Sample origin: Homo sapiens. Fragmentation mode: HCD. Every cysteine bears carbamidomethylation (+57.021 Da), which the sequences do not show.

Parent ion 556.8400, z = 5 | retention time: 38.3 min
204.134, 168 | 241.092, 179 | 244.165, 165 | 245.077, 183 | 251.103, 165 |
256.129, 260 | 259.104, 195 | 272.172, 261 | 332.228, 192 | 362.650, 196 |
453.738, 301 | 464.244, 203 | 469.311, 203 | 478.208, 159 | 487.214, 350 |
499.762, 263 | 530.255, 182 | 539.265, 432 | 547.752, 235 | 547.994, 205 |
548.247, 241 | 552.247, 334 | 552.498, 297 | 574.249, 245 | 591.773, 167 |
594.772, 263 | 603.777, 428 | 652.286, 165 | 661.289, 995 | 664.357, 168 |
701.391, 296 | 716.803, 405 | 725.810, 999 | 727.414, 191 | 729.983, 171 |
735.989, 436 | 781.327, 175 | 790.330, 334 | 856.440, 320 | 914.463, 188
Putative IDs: {"NGSLDSPGKQDTEEDEEEDEKDKGK with an M+1 precursor": "45%", "NGSLDSPGKQ(+0.98)DTEEDEEEDEKDKGK": "40%"}
Either deamidation, or the instrument picked a heavier isotope.
Protein match: Nuclear migration protein nudC (NUDC, Q9Y266)
Measured neutral mass: 2779.164 Da (M+1 peak)
Fragment assignments, assuming the first:
204.134: y2
332.228: y3
603.777: y10^2
661.289: y11^2
725.810: y12^2
790.330: y13^2
735.989: y19^3
259.104: b3
487.214: b5
574.249: b6
530.255: y9-18^2
594.772: y10-18^2
652.286: y11-18^2
716.803: y12-18^2
781.327: y13-18^2
241.092: b3-18
591.773: b12-18^2
245.077: int(ED)